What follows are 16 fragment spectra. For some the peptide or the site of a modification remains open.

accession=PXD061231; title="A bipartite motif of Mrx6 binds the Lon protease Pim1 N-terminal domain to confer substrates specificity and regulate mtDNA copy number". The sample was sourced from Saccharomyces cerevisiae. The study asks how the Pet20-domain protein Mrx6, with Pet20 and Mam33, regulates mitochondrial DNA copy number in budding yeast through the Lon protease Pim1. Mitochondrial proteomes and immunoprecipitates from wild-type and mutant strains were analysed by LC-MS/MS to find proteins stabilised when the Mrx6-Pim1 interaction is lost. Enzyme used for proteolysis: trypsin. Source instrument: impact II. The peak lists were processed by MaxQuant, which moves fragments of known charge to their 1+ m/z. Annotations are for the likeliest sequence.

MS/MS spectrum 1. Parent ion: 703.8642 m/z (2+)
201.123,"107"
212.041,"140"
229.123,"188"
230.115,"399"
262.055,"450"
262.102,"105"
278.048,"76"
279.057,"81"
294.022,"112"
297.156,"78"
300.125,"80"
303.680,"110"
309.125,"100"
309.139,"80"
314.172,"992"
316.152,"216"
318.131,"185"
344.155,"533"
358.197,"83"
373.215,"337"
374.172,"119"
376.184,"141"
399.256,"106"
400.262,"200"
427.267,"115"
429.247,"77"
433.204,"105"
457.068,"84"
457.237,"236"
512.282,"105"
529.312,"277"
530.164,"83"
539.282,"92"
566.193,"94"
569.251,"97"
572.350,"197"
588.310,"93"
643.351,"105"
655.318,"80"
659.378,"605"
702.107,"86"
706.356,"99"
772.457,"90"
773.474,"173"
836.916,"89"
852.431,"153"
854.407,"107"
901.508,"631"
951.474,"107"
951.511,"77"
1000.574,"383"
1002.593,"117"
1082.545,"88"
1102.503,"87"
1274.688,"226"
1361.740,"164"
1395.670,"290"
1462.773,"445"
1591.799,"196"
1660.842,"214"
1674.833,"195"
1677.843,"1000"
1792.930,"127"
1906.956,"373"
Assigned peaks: 376.184 (y3 +NDK), 433.204 (y4 +G), 230.115 (b2 +TQ), 344.155 (b3 +N), 457.237 (b4 +L), 539.282 (b5-NH3), 429.247 (a4)
Possible identities:
* TQNLVFASLGNDK, probability 0.90
Intensity explained: 12%
Bond coverage: 5 of 12

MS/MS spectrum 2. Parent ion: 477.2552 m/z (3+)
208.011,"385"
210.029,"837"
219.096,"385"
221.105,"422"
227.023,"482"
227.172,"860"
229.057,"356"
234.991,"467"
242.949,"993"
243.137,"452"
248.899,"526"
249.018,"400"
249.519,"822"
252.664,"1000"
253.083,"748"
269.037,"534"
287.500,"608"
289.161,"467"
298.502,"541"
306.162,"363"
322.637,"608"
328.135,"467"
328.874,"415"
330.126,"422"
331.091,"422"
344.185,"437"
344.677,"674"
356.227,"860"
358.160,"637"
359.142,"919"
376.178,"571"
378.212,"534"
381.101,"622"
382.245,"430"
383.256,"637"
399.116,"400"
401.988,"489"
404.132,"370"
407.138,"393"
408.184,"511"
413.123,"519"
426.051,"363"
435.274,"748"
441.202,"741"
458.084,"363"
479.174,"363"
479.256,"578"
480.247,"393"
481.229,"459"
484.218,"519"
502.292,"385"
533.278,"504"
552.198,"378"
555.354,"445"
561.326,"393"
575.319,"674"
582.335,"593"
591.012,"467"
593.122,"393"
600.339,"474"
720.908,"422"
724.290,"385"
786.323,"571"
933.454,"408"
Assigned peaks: 435.274 (y3 +FIR), 582.335 (y4 +F), 227.172 (b2 +LI), 575.319 (b5 +AYN)
Possible identities:
* LIAYNEGSFFIR, probability 0.90
Intensity explained: 8%
Bond coverage: 4 of 11

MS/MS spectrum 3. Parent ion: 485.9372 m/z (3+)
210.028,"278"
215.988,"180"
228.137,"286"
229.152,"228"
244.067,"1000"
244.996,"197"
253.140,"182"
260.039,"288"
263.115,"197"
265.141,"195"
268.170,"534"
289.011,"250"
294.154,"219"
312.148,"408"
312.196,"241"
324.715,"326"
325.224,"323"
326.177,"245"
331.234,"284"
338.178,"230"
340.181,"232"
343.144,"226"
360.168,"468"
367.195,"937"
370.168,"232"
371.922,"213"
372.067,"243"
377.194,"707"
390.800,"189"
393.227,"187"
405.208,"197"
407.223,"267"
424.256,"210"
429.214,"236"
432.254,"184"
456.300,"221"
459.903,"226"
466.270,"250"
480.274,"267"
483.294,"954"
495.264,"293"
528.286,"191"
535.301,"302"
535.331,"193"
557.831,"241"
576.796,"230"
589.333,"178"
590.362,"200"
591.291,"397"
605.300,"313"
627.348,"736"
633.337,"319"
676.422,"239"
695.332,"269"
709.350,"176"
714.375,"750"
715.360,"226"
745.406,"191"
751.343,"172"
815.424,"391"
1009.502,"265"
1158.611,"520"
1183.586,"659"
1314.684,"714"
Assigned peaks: 377.194 (y3 +MAR), 605.300 (y5 +DL), 338.178 (b3 +SLH), 360.168 (y3-NH3), 294.154 (y5-H2O 2+)
Possible identities:
* SLHVLVTTDLMAR, probability 0.90
Intensity explained: 9%
Bond coverage: 3 of 12

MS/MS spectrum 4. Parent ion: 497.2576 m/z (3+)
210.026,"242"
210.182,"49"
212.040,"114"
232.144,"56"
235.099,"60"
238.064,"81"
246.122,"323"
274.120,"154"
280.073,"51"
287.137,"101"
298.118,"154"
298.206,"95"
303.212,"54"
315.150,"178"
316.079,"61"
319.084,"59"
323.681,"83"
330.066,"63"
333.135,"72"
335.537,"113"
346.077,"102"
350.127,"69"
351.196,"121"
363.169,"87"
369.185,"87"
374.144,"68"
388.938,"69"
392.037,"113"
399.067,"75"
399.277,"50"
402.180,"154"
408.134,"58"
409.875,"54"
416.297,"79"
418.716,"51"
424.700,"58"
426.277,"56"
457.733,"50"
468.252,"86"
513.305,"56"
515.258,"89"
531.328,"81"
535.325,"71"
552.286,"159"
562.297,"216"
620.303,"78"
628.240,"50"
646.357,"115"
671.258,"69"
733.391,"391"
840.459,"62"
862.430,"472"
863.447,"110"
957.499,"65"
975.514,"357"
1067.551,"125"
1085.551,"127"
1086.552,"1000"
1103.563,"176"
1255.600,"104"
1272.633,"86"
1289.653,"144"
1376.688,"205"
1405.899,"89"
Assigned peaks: 303.212 (y2 +KR), 416.297 (y3 +L), 531.328 (y4 +D), 646.357 (y5 +D), 323.681 (y5 2+), 733.391 (y6 +S), 862.430 (y7 +E), 975.514 (y8 +I), 1103.563 (y9 +Q), 552.286 (y9 2+), 1289.653 (y10 +W), 1376.688 (y11 +S), 515.258 (b4), 399.277 (y3-NH3), 513.305 (y4-H2O), 957.499 (y8-H2O), 1085.551 (y9-H2O), 1086.552 (y9-NH3), 1272.633 (y10-NH3), 274.120 (internal-SW), 402.180 (internal-SWQ)
Possible identities:
* ISWQIESDDLKR, probability 0.99
Intensity explained: 50%
Bond coverage: 10 of 11

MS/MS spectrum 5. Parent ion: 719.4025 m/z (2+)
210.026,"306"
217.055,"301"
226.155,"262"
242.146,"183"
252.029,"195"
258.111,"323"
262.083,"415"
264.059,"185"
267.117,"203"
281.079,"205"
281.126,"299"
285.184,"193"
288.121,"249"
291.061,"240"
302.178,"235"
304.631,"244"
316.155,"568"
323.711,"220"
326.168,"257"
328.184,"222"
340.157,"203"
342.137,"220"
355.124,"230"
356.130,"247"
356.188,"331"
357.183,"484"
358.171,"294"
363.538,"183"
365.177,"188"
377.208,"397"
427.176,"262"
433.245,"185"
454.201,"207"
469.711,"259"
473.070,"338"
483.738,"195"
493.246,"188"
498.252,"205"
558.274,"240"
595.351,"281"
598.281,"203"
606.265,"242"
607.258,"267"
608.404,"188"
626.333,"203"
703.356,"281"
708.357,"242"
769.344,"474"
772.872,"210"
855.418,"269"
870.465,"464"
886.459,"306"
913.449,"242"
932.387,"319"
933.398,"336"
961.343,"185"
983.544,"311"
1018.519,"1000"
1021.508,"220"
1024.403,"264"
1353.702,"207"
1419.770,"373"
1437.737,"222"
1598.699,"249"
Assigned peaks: 595.351 (y5), 870.465 (y8 +STS), 983.544 (y9 +L), 356.188 (b3 +QNL)
Possible identities:
* QNLVLSTSFISTK, probability 0.90
Intensity explained: 8%
Bond coverage: 4 of 12

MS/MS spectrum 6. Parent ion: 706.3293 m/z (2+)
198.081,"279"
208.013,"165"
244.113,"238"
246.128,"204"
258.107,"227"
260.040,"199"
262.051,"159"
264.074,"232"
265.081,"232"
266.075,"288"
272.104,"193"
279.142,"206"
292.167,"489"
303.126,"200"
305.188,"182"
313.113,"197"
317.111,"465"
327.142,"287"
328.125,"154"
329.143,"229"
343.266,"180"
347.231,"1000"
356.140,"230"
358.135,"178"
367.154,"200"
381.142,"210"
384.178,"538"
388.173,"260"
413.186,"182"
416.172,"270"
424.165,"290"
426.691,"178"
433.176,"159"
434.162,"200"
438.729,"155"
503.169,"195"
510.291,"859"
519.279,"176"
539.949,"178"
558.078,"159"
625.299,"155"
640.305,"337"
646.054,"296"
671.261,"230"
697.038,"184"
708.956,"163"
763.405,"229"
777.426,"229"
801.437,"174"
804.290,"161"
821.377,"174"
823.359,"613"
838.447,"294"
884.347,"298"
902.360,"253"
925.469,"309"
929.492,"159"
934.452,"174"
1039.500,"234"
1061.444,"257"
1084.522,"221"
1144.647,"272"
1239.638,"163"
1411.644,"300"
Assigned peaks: 347.231 (y3 +KLS), 510.291 (y4 +Y), 838.447 (y7 +DNV), 925.469 (y8 +S), 1039.500 (y9 +N), 902.360 (b8), 884.347 (b8-H2O), 1411.644 (prec)
Possible identities:
* EGWNSDNVYKLS, probability 0.90
Intensity explained: 21%
Bond coverage: 5 of 11

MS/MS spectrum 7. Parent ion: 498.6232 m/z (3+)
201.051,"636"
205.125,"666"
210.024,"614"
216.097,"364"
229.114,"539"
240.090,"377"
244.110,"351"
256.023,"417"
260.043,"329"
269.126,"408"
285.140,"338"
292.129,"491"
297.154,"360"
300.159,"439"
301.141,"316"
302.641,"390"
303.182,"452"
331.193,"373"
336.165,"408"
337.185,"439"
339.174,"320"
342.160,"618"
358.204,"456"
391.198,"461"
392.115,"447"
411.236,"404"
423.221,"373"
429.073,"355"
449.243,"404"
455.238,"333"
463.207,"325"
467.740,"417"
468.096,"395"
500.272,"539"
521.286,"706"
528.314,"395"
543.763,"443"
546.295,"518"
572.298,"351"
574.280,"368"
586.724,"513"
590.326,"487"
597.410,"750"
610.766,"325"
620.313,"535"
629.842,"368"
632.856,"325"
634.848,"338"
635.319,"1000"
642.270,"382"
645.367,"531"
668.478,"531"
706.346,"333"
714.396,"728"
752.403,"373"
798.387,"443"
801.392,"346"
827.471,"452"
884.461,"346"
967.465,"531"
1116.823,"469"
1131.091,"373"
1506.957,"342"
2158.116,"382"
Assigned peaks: 303.182 (y2 +QR), 521.286 (y4 +AF), 635.319 (y5 +N), 798.387 (y6 +Y), 597.410 (b5)
Possible identities:
* RTLILVYNAFQR, probability 0.90
Intensity explained: 12%
Bond coverage: 5 of 11

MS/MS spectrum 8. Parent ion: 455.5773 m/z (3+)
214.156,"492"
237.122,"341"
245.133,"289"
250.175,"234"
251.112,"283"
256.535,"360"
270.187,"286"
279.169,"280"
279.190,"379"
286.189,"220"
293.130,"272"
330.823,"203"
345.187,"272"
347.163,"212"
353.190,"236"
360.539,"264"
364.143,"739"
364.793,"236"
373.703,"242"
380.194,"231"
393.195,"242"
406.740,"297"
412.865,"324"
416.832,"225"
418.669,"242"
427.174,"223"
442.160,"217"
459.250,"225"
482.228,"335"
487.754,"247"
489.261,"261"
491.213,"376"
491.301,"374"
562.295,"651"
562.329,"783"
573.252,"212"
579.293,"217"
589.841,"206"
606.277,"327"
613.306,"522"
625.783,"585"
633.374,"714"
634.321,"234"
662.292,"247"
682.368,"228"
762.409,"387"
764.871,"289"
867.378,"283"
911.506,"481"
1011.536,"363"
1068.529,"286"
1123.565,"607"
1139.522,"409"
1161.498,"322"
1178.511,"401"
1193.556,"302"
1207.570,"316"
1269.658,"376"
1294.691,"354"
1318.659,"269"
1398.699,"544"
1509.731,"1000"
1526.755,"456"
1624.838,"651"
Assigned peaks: 491.301 (y4), 562.329 (y5 +A), 633.374 (y6 +A), 762.409 (y7 +E), 1123.565 (y10 +PTY), 562.295 (y10 2+), 286.189 (y2-NH3), 214.156 (a2)
Possible identities:
* QLPTYEAASTRK, probability 0.90
Intensity explained: 19%
Bond coverage: 5 of 11

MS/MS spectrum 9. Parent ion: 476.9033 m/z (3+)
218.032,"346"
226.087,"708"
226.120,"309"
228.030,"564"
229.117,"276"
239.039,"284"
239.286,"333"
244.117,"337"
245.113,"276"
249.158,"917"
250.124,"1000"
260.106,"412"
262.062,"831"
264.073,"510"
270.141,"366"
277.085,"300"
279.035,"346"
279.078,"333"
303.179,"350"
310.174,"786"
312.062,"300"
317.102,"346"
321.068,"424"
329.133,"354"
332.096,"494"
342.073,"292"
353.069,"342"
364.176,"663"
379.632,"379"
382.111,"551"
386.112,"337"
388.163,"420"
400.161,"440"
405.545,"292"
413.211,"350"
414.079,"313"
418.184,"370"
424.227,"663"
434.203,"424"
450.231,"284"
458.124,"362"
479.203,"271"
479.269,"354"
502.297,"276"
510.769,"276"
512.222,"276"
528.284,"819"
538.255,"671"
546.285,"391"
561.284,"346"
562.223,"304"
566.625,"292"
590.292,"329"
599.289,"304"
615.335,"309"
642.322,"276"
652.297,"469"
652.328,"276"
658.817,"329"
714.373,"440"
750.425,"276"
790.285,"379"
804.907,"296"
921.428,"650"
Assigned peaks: 310.174 (y2 +YK), 424.227 (y3 +N), 538.255 (y4 +N), 652.297 (y5 +N), 249.158 (a2)
Possible identities:
* YLWSNINNNYK, probability 0.90
Intensity explained: 13%
Bond coverage: 4 of 10

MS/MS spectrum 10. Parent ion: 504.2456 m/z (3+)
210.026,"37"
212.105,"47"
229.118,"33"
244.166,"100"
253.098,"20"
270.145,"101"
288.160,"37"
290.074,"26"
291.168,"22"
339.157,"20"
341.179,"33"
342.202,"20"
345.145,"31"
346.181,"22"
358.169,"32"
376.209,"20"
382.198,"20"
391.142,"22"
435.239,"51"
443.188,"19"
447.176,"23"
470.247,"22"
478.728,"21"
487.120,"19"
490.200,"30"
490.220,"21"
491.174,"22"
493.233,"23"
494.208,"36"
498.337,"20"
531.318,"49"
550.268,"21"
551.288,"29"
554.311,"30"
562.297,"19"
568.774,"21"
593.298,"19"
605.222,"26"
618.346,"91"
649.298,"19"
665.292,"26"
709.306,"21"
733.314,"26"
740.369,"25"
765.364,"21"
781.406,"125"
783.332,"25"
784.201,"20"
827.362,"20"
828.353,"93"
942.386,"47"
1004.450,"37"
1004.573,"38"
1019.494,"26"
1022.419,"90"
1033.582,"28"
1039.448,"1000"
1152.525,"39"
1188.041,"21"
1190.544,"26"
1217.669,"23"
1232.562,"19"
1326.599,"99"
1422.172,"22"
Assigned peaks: 435.239 (y3 +KC[Carbamidomethyl]K), 550.268 (y4 +D), 665.292 (y5 +D), 828.353 (y6 +Y), 942.386 (y7 +N), 1039.448 (y8 +P), 1152.525 (y9 +L), 1326.599 (y11 +SS), 1022.419 (y8-NH3), 341.179 (b4-H2O), 244.166 (a3), 605.222 (internal-PNYDD), 733.314 (internal-PNYDDK)
Possible identities:
* ALSSLPNYDDKC[Carbamidomethyl]K, probability 0.99
Intensity explained: 52%
Bond coverage: 8 of 12

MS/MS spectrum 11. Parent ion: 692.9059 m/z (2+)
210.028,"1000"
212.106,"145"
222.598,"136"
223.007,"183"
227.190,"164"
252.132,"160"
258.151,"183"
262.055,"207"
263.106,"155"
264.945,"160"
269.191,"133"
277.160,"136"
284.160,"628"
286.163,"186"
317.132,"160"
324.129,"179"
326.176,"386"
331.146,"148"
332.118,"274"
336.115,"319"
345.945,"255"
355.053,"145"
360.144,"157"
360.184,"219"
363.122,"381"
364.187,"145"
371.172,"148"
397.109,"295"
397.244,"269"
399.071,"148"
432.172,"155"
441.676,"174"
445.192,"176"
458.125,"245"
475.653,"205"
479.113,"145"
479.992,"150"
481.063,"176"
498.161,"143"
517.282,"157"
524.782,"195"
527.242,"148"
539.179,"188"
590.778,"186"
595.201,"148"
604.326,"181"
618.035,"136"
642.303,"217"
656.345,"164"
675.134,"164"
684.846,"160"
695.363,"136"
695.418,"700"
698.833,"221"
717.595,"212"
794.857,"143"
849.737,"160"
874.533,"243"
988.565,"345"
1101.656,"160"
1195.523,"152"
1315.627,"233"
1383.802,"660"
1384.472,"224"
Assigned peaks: 874.533 (y8), 988.565 (y9 +N), 1101.656 (y10 +I), 284.160 (b3 +SPV), 397.244 (b4 +I), 695.418 (b7 +NAL)
Possible identities:
* SPVINALTSEILK, probability 0.90
Intensity explained: 16%
Bond coverage: 4 of 12

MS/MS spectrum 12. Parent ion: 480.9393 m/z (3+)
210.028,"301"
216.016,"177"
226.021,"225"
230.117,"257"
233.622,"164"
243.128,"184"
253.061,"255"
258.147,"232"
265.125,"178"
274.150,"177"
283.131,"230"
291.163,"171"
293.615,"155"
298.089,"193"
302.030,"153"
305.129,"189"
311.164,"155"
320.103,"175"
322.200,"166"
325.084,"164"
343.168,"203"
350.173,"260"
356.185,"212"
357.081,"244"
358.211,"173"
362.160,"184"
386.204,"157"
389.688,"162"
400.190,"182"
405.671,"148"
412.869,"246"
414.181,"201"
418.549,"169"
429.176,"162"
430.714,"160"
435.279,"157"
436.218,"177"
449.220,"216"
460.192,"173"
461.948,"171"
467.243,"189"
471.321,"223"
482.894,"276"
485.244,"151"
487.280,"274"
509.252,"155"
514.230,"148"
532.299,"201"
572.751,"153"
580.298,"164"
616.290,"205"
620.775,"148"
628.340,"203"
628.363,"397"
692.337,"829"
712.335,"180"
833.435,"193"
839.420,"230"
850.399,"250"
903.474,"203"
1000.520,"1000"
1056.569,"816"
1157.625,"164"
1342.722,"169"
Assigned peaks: 471.321 (y4), 1056.569 (y10), 1157.625 (y11 +T)
Possible identities:
* ILGTPNSEASPVKK, probability 0.60
* another sequence or form, probability 0.40

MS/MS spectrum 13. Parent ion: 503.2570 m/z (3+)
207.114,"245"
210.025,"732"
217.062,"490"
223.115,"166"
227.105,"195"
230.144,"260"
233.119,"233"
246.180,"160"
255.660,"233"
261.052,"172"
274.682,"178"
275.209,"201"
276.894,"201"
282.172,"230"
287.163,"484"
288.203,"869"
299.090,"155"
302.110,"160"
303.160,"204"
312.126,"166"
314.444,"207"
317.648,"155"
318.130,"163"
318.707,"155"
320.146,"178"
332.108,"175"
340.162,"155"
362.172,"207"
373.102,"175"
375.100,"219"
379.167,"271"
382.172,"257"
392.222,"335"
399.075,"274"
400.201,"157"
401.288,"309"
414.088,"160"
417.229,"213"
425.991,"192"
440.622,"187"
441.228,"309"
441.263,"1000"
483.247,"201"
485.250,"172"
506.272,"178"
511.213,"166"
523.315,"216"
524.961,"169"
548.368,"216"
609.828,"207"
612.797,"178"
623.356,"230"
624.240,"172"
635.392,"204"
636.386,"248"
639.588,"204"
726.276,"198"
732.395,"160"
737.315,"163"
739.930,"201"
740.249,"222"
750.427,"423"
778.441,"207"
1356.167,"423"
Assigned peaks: 288.203 (y2 +LR), 401.288 (y3 +I), 274.682 (y4 2+ +F), 635.392 (y5 +S), 750.427 (y6 +D), 732.395 (y6-H2O), 312.126 (b3-H2O)
Possible identities:
* NTNLEWDSFILR, probability 0.90
Intensity explained: 14%
Bond coverage: 5 of 11

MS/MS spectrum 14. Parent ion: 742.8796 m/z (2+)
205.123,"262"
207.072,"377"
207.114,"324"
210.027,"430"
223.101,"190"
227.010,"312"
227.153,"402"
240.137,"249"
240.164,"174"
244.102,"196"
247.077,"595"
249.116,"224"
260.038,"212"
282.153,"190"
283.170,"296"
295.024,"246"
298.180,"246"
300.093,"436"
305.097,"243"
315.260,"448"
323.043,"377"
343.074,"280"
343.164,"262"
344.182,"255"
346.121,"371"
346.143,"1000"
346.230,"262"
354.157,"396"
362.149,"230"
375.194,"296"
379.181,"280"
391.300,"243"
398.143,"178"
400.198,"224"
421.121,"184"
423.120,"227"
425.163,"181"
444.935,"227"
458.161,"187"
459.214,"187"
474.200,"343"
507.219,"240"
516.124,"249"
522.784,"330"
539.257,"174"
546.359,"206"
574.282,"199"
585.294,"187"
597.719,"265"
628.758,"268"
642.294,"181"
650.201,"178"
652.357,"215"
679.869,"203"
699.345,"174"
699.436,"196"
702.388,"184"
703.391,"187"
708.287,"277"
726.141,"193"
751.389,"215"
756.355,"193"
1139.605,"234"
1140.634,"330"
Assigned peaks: 1139.605 (y9), 247.077 (b2 +DM), 346.143 (b3 +V)
Possible identities:
* DMVLNFINDYIK, probability 0.60
* another sequence or form, probability 0.40

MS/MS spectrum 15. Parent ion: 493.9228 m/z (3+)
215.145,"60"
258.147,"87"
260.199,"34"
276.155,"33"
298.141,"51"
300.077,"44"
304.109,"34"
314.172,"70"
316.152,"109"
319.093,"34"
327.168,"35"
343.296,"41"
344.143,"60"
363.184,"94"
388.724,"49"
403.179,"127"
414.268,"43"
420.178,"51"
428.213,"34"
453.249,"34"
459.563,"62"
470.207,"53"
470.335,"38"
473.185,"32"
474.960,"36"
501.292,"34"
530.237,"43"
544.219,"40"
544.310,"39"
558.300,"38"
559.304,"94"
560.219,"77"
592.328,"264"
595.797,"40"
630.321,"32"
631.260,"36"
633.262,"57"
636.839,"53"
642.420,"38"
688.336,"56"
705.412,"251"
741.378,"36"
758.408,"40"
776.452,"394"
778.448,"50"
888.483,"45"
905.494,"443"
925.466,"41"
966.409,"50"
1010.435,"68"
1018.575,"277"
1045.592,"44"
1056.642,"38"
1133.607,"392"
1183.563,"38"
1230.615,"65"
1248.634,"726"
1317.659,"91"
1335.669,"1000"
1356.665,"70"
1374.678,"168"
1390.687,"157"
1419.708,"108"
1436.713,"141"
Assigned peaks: 260.199 (y2 +IK), 470.335 (y4 +PL), 642.420 (y6 +TA), 1045.592 (y9 +HEH), 470.207 (b8 2+), 1010.435 (b9 +A)
Possible identities:
* [Gln->pyro-Glu]-QPPEHEHTAPLIK, probability 0.90
Intensity explained: 4%
Bond coverage: 5 of 12

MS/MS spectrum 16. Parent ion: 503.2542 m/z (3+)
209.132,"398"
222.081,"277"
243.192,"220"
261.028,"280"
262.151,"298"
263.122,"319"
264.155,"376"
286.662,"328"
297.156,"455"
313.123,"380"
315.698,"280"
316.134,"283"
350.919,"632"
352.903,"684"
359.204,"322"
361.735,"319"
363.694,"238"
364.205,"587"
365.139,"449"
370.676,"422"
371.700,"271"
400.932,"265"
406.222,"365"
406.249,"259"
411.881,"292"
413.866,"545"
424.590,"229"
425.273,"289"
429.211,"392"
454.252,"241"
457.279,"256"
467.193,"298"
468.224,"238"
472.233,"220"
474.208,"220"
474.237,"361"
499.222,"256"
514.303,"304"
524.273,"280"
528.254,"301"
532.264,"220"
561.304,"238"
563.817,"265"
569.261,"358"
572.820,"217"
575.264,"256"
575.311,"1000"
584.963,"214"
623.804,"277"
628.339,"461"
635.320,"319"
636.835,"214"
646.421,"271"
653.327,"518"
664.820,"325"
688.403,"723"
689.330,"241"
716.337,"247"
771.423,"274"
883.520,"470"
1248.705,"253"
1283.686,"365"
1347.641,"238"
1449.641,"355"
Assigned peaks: 262.151 (y2 +SR), 524.273 (y4 +YV), 653.327 (y5 +E), 623.804 (b11 2+), 635.320 (y5-H2O), 689.330 (y12-NH3 2+)
Possible identities:
* IDKGNQAQEYVSR, probability 0.90
Intensity explained: 9%
Bond coverage: 3 of 12